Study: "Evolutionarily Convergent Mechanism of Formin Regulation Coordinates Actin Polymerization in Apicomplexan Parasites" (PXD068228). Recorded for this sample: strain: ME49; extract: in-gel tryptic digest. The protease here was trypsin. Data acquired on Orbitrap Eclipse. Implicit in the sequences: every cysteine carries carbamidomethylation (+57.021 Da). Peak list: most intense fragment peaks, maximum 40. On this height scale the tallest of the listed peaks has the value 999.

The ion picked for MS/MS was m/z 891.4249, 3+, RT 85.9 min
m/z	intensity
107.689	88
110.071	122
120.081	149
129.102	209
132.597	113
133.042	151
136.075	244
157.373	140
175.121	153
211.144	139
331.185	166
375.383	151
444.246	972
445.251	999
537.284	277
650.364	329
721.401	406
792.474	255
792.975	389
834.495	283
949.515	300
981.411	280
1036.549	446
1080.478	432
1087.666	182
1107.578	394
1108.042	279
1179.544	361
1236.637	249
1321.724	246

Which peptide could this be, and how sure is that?
AKECYAEEVVQEEASDIALYQAR
Assignment confidence: 0.99

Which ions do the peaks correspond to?
y1 (175.12); y4 (537.28); y5 (650.36); y6 (721.40); y7 (834.50); y8 (949.52); y9 (1036.55); y10 (1107.58); y11 (1236.64); b8 (981.41); b9 (1080.48); b10 (1179.54); Y immonium (136.08)

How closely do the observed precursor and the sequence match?
Theoretical m/z 891.4218; mass error +3.5 ppm.